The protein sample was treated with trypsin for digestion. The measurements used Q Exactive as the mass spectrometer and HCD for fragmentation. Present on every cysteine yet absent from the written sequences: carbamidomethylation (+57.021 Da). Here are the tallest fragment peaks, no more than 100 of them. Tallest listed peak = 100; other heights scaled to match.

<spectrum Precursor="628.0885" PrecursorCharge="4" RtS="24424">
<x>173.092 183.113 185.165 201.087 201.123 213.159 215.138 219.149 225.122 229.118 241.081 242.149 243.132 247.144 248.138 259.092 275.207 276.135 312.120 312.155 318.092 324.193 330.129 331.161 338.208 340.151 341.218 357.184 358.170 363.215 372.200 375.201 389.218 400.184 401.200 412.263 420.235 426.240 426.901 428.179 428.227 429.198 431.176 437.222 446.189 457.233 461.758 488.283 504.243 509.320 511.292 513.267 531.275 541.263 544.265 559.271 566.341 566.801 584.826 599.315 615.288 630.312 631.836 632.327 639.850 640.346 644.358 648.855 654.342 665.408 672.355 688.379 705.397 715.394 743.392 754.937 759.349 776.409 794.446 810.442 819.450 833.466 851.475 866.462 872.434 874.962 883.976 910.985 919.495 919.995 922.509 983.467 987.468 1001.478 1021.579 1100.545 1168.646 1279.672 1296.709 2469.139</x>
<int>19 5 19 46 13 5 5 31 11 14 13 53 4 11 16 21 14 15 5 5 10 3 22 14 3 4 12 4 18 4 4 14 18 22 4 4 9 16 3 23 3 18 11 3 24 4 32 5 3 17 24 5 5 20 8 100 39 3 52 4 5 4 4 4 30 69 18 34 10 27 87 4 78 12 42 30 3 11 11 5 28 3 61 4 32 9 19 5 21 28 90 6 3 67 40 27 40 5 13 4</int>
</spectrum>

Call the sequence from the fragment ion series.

The precursor ion (m/z 628.0885, charge 4+) has a neutral mass of 2508.325 Da.

Here is the y series, read from the C-terminus and starting from water plus a proton (19.018):
y2 275.207: +256.189 = tentatively K + K
y3 412.263: +137.056 = H
y4 509.320: +97.057 = P
y5 566.341: +57.021 = G
y6 665.408: +99.067 = V
y7 794.446: +129.038 = E
y8 851.475: +57.029 = G
y9 922.509: +71.034 = A
y10 1021.579: +99.070 = V
y11 1168.646: +147.067 = F
y12 1296.709: +128.063 = Q
Delta mass, final y ion to intact peptide (MH+): 1212.62 = an unread stretch

Start at 1.007 (a proton) and follow the b series from the N-terminus:
b ion 331.161: +330.154 = an unread stretch
b ion 446.189: +115.028 = D
b ion 559.271: +113.082 = L/I
b ion 672.355: +113.084 = L/I
b ion 743.392: +71.037 = A
b ion 872.434: +129.042 = E
b ion 1001.478: +129.044 = E
b ion 1100.545: +99.067 = V

b 1100.545 plus y 1296.709 differs from the neutral mass plus two protons by 113.09 = L/I

From these steps alone: (330.154 Da)DLLAEEVLQFVAGEVGPH(256.189 Da). I and L are not distinguished.

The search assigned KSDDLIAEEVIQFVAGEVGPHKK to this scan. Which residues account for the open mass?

330.154 = KSD (calculated 330.154)
256.189 = KK (calculated 256.190)
Its calculated mass is 2508.322 Da, and the precursor gives 2508.325.

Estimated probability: 0.99
Peak identities: 275.207 [y2], 412.263 [y3], 509.320 [y4], 566.341 [y5], 665.408 [y6], 794.446 [y7], 851.475 [y8], 426.240 [y8++], 922.509 [y9], 461.758 [y9++], 1021.579 [y10], 511.292 [y10++], 1168.646 [y11], 584.826 [y11++], 1296.709 [y12], 648.855 [y12++], 705.397 [y13++], 754.937 [y14++], 819.450 [y15++], 883.976 [y16++], 919.495 [y17++], 331.161 [b3], 446.189 [b4], 559.271 [b5], 672.355 [b6], 743.392 [b7], 372.200 [b7++], 872.434 [b8], 1001.478 [b9], 1100.545 [b10], 389.218 [y7-NH3++], 833.466 [y8-H2O], 1279.672 [y12-NH3], 639.850 [y12-H2O++], 640.346 [y12-NH3++], 810.442 [y15-H2O++], 874.962 [y16-H2O++], 910.985 [y17-NH3++], 428.179 [b4-H2O], 541.263 [b5-H2O], 654.342 [b6-H2O], 983.467 [b9-H2O], 531.275 [a5], 644.358 [a6], 715.394 [a7], 173.092 [int. AE-CO], 185.165 [int. VI-CO], 201.087 [int. AE], 201.123 [int. DL-CO], 213.159 [int. VI], 219.149 [int. FV-CO], 229.118 [int. DL], 241.081 [int. EE-H2O], 242.149 [int. IQ], 247.144 [int. FV], 248.138 [int. QF-CO], 259.092 [int. EE], 276.135 [int. QF], 312.120 [int. AEE-H2O], 318.092 [int. SDD], 330.129 [int. AEE], 341.218 [int. VIQ], 363.215 [int. PHK], 375.201 [int. QFV], 420.235 [int. GPHK], 429.198 [int. AEEV], 431.176 [int. SDDL], 488.283 [int. VIQF], 919.995 [y17++ isotope]